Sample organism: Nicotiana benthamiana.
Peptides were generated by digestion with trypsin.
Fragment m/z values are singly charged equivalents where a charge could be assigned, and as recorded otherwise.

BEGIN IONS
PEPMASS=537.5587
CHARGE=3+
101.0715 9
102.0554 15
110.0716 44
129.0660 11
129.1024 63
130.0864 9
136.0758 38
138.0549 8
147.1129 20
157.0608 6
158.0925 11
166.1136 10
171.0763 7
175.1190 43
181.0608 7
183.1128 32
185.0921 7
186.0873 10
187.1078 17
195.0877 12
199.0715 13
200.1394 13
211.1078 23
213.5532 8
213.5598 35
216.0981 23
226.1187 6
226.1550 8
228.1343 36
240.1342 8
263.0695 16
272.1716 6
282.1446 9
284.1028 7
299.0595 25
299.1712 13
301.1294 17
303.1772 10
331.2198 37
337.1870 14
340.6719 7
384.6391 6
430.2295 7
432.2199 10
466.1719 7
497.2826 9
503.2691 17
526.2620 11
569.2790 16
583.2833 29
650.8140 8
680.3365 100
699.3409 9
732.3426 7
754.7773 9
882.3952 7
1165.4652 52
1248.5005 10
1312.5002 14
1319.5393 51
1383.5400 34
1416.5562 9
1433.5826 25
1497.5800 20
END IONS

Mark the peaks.
175.1190	y1
331.2198	y2
166.1136	y2^2
503.2691	y4
1165.4652	y10
1312.5002	y11
1383.5400	y12
1497.5800	y13
228.1343	b2
299.1712	b3
158.0925	y1-NH3
1248.5005	y11-CH4SO
1319.5393	y12-CH4SO
1433.5826	y13-CH4SO
211.1078	b2-NH3
282.1446	b3-NH3
200.1394	a2
102.0554	imm E

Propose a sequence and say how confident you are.
LNAM[+15.9949]SNC[+57.0215]GEDGDRR - fairly high, 90%
Likely co-fragmented peptide: YHGHSM[+15.9949]SDPGSTYR, 3+, precursor 537.56. Ions: b2 301.1294, y4 526.2620, y5 583.2833, y6 680.3365, y8 882.3952